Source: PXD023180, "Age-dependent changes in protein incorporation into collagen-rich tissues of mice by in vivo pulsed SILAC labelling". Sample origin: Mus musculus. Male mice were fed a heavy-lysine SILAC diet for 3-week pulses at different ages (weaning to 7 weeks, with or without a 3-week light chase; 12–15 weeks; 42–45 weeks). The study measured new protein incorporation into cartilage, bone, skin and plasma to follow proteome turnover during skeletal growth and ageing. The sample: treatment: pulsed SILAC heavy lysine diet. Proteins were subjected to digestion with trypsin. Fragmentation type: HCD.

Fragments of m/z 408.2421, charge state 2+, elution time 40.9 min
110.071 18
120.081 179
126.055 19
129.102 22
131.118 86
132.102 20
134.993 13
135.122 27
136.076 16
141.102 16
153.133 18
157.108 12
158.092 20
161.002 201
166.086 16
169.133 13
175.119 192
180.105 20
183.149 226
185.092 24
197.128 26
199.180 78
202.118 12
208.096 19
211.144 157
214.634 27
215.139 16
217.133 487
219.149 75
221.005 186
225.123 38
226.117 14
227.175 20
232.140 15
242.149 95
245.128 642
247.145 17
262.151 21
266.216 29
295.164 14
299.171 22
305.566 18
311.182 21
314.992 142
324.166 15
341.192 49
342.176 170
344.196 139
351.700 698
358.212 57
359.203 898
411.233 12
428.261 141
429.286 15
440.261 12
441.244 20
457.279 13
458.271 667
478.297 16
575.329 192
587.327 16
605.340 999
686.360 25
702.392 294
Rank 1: LPFVPSR - near certain
Chemical formula: C39H62N10O9 | Theoretical neutral mass: 814.4701 Da | Precursor error: -0.6 ppm | From protein: Fibromodulin (Fmod, P50608) | Protein positions: 100-106 | Termini: one end was not made by the enzyme
Identified fragments: y5 = 605.34 | y3 = 359.20 | y6++ = 351.70 | y4 = 458.27 | int(PF) = 245.13 | int(PF-CO) = 217.13 | y6 = 702.39 | a2 = 183.15 | y1 = 175.12 | imm. F = 120.08 | y3-NH3 = 342.18 | b2 = 211.14 | int(PFV) = 344.20 | int(FV-CO) = 219.15 | b3 = 358.21 | y3-H2O = 341.19 | int(VP) = 197.13 | int(PS) = 185.09 | y2 = 262.15 | y4-NH3 = 441.24 | y1-NH3 = 158.09 | int(FV) = 247.15 | y5-H2O = 587.33 | a4 = 429.29 | b4 = 457.28 | int(VP-CO) = 169.13 | y1-H2O = 157.11 | y4-H2O = 440.26